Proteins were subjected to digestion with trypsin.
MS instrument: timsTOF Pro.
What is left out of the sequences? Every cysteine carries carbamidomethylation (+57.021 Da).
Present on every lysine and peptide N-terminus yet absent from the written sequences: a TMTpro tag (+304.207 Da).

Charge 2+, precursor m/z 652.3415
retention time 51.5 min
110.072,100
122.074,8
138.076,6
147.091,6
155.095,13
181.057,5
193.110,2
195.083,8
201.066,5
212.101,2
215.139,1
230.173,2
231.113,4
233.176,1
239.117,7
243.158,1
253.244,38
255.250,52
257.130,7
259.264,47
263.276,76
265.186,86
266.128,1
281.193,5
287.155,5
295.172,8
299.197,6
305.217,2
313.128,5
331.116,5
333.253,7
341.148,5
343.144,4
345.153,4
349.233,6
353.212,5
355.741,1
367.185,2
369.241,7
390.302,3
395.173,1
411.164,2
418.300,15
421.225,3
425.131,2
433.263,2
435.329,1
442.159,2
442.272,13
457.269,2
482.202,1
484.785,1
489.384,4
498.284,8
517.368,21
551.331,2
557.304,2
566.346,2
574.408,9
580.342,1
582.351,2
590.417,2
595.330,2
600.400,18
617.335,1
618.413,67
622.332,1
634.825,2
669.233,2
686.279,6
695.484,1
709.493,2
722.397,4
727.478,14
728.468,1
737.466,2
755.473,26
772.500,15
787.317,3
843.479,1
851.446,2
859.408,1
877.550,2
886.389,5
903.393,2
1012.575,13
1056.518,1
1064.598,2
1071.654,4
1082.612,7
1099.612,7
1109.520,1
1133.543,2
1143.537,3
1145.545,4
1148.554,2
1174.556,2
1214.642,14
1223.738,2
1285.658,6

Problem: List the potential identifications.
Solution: LVTHQESDA
How sure: 99%

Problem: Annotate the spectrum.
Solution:
686.279 → y6
787.317 → y7
886.389 → y8
418.300 → b1
517.368 → b2
618.413 → b3
755.473 → b4
442.272 → b5(2+)
1012.575 → b6
1099.612 → b7
1214.642 → b8
600.400 → b3-H2O
737.466 → b4-H2O
369.241 → b4-H2O(2+)
433.263 → b5-H2O(2+)
498.284 → b6-NH3(2+)
390.302 → a1
590.417 → a3
727.478 → a4
482.202 → internal HQES
110.072 → immonium H
305.217 → tag ion

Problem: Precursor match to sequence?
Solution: That is an error of -4.3 ppm, since the calculated m/z is 652.3443.

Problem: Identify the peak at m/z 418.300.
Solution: m/z: 418.300 | Ion: b1 | Description: the first residue (L), charge 1+